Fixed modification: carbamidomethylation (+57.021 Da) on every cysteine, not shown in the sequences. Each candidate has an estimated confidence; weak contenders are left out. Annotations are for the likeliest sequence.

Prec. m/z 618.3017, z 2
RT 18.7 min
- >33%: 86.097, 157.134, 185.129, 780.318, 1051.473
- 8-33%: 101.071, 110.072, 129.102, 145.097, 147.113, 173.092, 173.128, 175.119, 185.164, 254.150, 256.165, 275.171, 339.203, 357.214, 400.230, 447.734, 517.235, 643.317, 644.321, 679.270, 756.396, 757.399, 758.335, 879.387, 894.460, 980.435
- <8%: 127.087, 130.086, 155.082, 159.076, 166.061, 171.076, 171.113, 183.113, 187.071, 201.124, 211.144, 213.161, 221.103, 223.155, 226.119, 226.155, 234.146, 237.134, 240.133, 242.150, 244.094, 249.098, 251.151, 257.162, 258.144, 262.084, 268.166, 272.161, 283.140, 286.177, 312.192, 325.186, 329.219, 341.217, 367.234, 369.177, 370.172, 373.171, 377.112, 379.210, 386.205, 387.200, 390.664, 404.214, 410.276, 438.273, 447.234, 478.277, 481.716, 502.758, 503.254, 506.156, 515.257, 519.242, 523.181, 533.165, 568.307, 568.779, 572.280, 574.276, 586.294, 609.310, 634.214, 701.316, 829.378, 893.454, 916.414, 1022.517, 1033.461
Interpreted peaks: [(147.113, "y1 +K"), (275.171, "y2 +Q"), (404.214, "y3 +E"), (519.242, "y4 +D"), (679.270, "y5 +C"), (780.318, "y6 +T"), (390.664, "y6²⁺"), (879.387, "y7 +V"), (980.435, "y8 +T"), (1051.473, "y9 +A"), (185.129, "b2 +AL"), (256.165, "b3 +A"), (357.214, "b4 +T"), (129.102, "y1-H2O"), (130.086, "y1-NH3"), (257.162, "y2-H2O"), (258.144, "y2-NH3"), (386.205, "y3-H2O"), (481.716, "y8-H2O²⁺"), (1033.461, "y9-H2O"), (517.235, "y9-H2O²⁺"), (339.203, "b4-H2O"), (438.273, "b5-H2O"), (157.134, "a2"), (329.219, "a4"), (145.097, "internal AT-CO"), (155.082, "internal AT-H2O"), (173.092, "internal AT"), (173.128, "internal TV-CO"), (183.113, "internal TV-H2O"), (201.124, "internal TV"), (254.150, "internal ATV-H2O"), (262.084, "internal TC"), (268.166, "internal LAT-H2O"), (272.161, "internal ATV"), (286.177, "internal LAT"), (377.112, "internal TCD"), (506.156, "internal TCDE"), (533.165, "internal CDEQ"), (86.097, "immonium L/I"), (101.071, "immonium Q")]
Peptide: ALATVTCDEQK
Estimated confidence: almost certain, 99%
Competing matches: n/a
Modifications: only the fixed ones; Mass error: +2.0 ppm; Explained intensity: 71%; Bonds covered: 9 of 10; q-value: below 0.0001; Protein match: nicotinate phosphoribosyltransferase (MXAN_5575, Q1D0V9); Species: Myxococcus xanthus; Order not fixed by the main ion series: A1-L2
Likely interfering peptide: VLQHLAANPDR, charge 2, m/z 617.34; its peaks: y1 175.119, b2 213.161, b3 341.217, y3 387.200, b4 478.277, y5 572.280, y6 643.317, y7 756.396, y8 893.454

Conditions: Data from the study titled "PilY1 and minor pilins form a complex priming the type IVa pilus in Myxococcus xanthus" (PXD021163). Origin (species): Myxococcus xanthus DK 1622. Sample details: strain: DK1622 derivative. For digestion, trypsin was used. Acquisition was done on Q Exactive.